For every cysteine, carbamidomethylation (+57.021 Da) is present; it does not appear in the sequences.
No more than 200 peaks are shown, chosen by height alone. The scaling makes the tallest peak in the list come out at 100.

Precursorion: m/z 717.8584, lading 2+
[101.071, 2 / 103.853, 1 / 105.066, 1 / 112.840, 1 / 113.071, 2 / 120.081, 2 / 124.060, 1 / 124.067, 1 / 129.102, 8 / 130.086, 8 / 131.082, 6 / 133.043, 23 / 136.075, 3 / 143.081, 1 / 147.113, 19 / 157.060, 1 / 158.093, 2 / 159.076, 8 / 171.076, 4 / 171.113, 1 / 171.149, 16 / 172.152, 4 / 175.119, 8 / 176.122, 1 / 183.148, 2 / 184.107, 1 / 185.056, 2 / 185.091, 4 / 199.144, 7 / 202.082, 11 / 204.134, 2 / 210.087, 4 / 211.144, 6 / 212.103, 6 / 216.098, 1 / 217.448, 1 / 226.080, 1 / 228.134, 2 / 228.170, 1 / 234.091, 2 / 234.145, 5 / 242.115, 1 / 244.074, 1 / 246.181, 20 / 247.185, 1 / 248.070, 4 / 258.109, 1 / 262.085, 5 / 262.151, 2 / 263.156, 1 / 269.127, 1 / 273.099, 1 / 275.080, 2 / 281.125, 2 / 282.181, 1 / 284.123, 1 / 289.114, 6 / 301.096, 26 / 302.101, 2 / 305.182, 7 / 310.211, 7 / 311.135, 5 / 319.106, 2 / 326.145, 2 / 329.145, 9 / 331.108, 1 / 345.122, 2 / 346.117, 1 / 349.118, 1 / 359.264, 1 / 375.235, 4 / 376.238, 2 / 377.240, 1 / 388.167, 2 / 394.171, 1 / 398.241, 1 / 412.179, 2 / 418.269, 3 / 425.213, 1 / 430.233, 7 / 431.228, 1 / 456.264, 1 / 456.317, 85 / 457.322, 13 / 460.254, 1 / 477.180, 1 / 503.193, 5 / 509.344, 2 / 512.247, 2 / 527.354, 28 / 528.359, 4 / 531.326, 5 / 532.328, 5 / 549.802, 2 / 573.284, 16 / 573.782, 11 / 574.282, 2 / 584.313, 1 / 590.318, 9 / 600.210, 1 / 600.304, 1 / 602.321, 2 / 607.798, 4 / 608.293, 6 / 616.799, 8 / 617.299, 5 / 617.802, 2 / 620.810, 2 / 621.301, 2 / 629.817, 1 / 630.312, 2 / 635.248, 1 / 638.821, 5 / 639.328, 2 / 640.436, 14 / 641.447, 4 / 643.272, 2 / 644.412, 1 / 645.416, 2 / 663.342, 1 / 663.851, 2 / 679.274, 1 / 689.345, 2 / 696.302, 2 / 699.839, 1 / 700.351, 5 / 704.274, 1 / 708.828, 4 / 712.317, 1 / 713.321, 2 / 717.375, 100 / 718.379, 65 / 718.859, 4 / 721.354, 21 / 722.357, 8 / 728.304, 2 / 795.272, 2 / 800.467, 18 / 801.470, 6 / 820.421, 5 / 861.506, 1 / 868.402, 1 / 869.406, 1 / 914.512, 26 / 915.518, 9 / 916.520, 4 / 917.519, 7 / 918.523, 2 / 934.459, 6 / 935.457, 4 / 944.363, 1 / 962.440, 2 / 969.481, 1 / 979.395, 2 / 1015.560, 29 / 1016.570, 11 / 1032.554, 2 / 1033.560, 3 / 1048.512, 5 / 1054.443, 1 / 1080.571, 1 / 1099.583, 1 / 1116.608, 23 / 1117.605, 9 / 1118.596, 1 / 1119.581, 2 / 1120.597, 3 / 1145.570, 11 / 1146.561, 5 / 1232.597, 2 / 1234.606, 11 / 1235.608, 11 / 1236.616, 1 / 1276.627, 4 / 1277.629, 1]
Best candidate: ASCTTNCLAPIVK (prob. 0.99)
Mass error: +1.1 ppm; Matched intensity: 45%; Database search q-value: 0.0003; Precursor neutral mass: 1433.702 Da; Specificity: one end was not made by the enzyme; Order not fixed by the main ion series: A1-S2
Interpreted peaks: 147.113 = y1, 246.181 = y2, 359.264 = y3, 456.317 = y4, 527.354 = y5, 640.436 = y6, 800.467 = y7, 914.512 = y8, 1015.560 = y9, 1116.608 = y10, 1276.627 = y11, 638.821 = y11 2+, 159.076 = b2, 319.106 = b3, 635.248 = b6, 795.272 = b7, 979.395 = b9, 129.102 = y1-H2O, 130.086 = y1-NH3, 228.170 = y2-H2O, 1099.583 = y10-NH3, 549.802 = y10-H2O 2+, 629.817 = y11-H2O 2+, 630.312 = y11-NH3 2+, 301.096 = b3-H2O, 503.193 = b5-H2O, 131.082 = a2, 183.148 = int(PI-CO), 211.144 = int(PI), 216.098 = int(TN), 234.091 = int(CT-CO), 244.074 = int(CT-H2O), 248.070 = int(SC), 262.085 = int(CT), 275.080 = int(NC), 282.181 = int(LAP), 310.211 = int(PIV), 331.108 = int(SCT-H2O), 349.118 = int(SCT), 388.167 = int(NCL), 133.043 = imm. C(cam), 247.185 = y2 isotope, 302.101 = b3-H2O isotope, 457.322 = y4 isotope, 528.359 = y5 isotope, 639.328 = y11 2+ isotope, 801.470 = y7 isotope, 915.518 = y8 isotope, 916.520 = y8 2nd isotope, 1016.570 = y9 isotope, 1117.605 = y10 isotope, 1277.629 = y11 isotope

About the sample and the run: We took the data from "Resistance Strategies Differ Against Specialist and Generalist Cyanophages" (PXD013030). Experimental condition: organism: Synechococcus; treatment: cyanophage infection. Digestion: trypsin. MS2 spectra: HCD, acquired on Q Exactive.